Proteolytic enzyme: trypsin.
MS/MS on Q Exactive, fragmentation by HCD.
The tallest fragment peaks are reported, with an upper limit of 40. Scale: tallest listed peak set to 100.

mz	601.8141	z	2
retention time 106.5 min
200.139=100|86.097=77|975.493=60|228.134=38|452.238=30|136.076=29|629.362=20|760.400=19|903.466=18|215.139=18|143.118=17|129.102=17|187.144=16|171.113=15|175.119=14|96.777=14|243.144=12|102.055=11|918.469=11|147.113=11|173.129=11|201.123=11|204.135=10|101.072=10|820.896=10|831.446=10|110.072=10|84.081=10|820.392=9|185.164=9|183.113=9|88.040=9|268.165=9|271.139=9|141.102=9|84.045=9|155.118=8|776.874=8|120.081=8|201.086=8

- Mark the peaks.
  147.113 y1 +K, 204.135 y2 +G, 629.362 y7, 760.400 y8 +M, 831.446 y9 +A, 918.469 y10 +S, 975.493 y11 +G, 228.134 b2 +NI, 129.102 y1-H2O, 200.139 a2, 143.118 internal-IG-CO, 171.113 internal-IG, 84.081 immonium K-NH3, 86.097 immonium L/I

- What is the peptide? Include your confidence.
  NIGSAMGPTGLGK (very strong)